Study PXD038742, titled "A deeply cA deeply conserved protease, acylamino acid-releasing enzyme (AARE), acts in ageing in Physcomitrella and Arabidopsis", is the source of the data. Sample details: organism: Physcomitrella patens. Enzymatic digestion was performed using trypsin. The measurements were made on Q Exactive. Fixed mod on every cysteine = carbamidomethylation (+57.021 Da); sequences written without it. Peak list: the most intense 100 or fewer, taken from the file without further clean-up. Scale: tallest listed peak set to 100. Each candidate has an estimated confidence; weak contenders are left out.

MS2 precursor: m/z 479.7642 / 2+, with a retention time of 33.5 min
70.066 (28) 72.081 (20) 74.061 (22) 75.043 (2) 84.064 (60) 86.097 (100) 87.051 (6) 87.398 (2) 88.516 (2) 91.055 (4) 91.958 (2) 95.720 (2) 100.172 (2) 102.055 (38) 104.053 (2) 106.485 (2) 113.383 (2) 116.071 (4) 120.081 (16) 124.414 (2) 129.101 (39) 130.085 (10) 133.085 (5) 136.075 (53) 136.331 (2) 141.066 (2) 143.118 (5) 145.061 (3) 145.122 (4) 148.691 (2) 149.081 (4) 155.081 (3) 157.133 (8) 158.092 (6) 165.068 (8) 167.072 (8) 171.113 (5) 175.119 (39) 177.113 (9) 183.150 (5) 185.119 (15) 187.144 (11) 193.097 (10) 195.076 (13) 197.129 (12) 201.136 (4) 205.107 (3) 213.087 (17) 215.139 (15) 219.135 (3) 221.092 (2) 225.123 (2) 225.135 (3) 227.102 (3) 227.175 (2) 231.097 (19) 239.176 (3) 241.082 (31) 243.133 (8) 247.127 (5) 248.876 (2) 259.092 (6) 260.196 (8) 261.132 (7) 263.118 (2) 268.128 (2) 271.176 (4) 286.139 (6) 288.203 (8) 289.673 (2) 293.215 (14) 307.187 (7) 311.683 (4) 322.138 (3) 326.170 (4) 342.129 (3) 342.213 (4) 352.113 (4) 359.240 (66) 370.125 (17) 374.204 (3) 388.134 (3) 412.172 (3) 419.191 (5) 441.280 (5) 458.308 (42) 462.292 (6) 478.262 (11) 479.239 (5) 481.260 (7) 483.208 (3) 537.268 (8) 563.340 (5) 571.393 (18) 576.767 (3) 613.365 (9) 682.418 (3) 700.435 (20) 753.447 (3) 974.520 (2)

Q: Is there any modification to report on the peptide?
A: None.

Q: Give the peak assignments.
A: y1 +R at 175.119 | y2 +I at 288.203 | y3 +A at 359.240 | y4 +V at 458.308 | y5 +L at 571.393 | y6 +E at 700.435 | b2 +EE at 259.092 | b3 +E at 388.134 | y1-17 at 158.092 | y2-17 at 271.176 | y3-17 at 342.213 | y4-17 at 441.280 | y6-18 at 682.418 | b2-18 at 241.082 | b3-18 at 370.125 | b4-18 at 483.208 | a1 at 102.055 | a2 at 231.097 | internal-VA-28 at 143.118 | internal-VA at 171.113 | internal-EL-28 at 215.139 | internal-EL-18 at 225.123 | internal-EL at 243.133 | imm. V at 72.081 | imm. L/I at 86.097

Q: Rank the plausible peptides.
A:
  EEELVAIR, probability 0.98

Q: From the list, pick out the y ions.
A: y1, y2, y3, y4, y5 and y6.

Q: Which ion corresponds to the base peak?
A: Assignment for m/z 86.097: imm. L/I, i.e. the immonium ion of leucine or isoleucine.

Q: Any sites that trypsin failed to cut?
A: There are none.

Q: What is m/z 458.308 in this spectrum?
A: Peak at m/z 458.308, assigned y4: the last 4 residues (VAIR), charge 1+.